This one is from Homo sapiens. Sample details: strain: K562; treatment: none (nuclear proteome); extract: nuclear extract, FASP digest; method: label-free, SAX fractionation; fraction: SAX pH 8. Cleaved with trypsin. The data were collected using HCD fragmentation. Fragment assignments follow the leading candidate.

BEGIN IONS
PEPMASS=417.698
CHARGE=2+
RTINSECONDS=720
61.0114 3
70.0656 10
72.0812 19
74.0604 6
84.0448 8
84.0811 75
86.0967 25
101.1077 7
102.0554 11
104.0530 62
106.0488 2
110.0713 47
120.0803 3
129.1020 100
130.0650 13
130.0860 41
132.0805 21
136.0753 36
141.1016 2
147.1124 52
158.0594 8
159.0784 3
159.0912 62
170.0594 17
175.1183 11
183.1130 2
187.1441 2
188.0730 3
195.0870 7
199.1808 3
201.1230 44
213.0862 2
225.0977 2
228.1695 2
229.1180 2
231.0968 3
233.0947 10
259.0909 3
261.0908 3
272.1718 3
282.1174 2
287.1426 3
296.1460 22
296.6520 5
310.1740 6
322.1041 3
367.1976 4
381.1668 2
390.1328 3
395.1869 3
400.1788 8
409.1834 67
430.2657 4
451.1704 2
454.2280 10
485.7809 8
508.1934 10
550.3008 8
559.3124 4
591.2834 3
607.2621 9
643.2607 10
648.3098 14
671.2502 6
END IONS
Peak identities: 147.1124 -> y1 | 310.1740 -> y2 | 367.1976 -> y3 | 454.2280 -> y4 | 591.2834 -> y5 | 296.1460 -> y5^2 | 648.3098 -> y6 | 381.1668 -> b3 | 129.1020 -> y1-18 | 130.0860 -> y1-17 | 287.1426 -> y5-18^2 | 409.1834 -> p-17^2 | 282.1174 -> internal-GHS | 84.0811 -> imm K-17 | 101.1077 -> imm K | 110.0713 -> imm H | 136.0753 -> imm Y | 159.0912 -> imm W
Rank 1: WGHSGYK 99%
Mods: none; Chemical formula: C39H51N11O10; Theoretical neutral mass: 833.3820 Da; Cleavages seen: 6 of 6; From protein: Uncharacterized protein NKAPD1 (NKAPD1, Q6ZUT1)